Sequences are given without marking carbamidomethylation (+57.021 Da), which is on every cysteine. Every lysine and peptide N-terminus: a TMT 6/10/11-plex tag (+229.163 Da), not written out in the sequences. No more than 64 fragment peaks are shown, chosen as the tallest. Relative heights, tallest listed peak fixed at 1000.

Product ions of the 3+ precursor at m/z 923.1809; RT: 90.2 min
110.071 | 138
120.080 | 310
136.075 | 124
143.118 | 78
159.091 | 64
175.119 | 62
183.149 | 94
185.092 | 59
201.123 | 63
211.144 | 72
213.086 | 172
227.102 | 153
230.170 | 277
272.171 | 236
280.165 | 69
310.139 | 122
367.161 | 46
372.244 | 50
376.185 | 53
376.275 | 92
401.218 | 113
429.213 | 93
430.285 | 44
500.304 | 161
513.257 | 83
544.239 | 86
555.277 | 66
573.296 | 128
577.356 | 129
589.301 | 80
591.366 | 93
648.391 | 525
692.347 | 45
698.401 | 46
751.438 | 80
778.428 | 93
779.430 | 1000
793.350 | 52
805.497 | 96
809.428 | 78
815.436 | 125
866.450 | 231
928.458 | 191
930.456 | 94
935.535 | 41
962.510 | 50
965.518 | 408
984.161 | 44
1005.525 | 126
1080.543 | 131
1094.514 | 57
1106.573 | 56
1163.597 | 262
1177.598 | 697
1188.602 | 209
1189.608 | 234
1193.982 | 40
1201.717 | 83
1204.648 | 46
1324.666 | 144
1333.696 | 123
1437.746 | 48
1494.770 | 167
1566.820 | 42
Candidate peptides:
#1 AAQPTDDPLSLLDPLWTLNKT	fairly high, 90%
Precursor error: -0.0 ppm; Share of listed intensity explained: 12%
Ion assignments: y3 (591.366), y5 (805.497), y8 (1201.717), b2 (372.244), b3 (500.304), b5 (698.401), b7 (928.458), b13 (1566.820), imm W (159.091), intact tag (230.170)
Probably mixed in: SLFAMPETGIGLFPDVGGGYFLPR, 3+, precursor 924.16. Ions: y1 (175.119), y2 (272.171), b2 (430.285), b3 (577.356), b4 (648.391), b5 (779.430), y7 (809.428), y8 (866.450), y9 (965.518), b7 (1005.525), y10 (1080.543), b8 (1106.573), b9 (1163.597), y11 (1177.598), y12 (1324.666), b11 (1333.696), y13 (1437.746), y14 (1494.770)

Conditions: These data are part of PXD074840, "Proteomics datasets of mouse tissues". Sample species: Mus musculus. Conditions of this sample: strain: C57BL/6N; sex: male and female mixed in TMT set. Enzyme: trypsin. The mass spectrometer used was Orbitrap Exploris 240, with HCD as the fragmentation method.